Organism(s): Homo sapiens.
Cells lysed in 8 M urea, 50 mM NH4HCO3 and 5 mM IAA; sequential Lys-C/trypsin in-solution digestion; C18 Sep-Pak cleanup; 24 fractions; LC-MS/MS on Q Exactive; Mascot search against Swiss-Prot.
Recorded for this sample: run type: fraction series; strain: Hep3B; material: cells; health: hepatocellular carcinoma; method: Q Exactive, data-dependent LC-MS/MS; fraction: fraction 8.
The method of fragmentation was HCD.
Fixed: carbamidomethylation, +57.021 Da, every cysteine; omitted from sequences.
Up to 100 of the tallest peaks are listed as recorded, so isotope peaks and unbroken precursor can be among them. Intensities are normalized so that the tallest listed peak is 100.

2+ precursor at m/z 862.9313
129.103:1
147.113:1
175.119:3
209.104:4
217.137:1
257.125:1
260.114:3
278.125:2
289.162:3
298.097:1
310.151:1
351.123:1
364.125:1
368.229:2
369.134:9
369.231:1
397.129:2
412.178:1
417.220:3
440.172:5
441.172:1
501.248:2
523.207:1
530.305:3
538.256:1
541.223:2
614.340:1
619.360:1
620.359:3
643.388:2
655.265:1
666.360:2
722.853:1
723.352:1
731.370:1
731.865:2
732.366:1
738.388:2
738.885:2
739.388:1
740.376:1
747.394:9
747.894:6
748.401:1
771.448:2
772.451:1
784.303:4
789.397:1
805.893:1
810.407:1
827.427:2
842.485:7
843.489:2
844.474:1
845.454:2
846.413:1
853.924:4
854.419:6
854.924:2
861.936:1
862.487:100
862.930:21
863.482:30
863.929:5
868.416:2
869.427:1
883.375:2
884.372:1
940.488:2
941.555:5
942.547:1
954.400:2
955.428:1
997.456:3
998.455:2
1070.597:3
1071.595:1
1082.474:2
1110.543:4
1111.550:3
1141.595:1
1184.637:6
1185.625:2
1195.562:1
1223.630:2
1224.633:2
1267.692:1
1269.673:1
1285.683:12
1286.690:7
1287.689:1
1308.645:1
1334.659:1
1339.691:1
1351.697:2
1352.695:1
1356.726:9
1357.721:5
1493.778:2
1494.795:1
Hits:
- ACHATNEVAQLIQGGR	0.99
Chemical formula: C70H117N25O24S; Precursor mass error: +3.3 ppm; Matched intensity: 46%; Measured neutral mass: 1723.848 Da
Interpreted peaks:
y1 +R: 175.12
y3 +GG: 289.16
y4 +Q: 417.22
y5 +I: 530.31
y6 +L: 643.39
y7 +Q: 771.45
y8 +A: 842.49
y9 +V: 941.56
y10 +E: 1070.60
y11 +N: 1184.64
y12 +T: 1285.68
y13 +A: 1356.73
y14 +H: 1493.78
y14++: 747.39
b3 +ACH: 369.13
b4 +A: 440.17
b5 +T: 541.22
b6 +N: 655.27
b7 +E: 784.30
b8 +V: 883.38
b9 +A: 954.40
b10 +Q: 1082.47
b11 +L: 1195.56
b12 +I: 1308.65
y12-H2O: 1267.69
y13-NH3: 1339.69
y14-H2O++: 738.39
b3-H2O: 351.12
b5-H2O: 523.21
a4: 412.18
p-H2O++: 853.92
p-NH3++: 854.42
p++: 862.93
int HA: 209.10
int CH: 298.10
int HAT: 310.15
b4 isotope: 441.17
y14-H2O++ isotope: 738.89
y14-H2O++ 2nd isotope: 739.39
y14++ isotope: 747.89
y14++ 2nd isotope: 748.40
y7 isotope: 772.45
y8 isotope: 843.49
p-NH3++ isotope: 854.92
b8 isotope: 884.37
y10 isotope: 1071.60
y12 isotope: 1286.69
y12 2nd isotope: 1287.69
y13 isotope: 1357.72
y14 isotope: 1494.80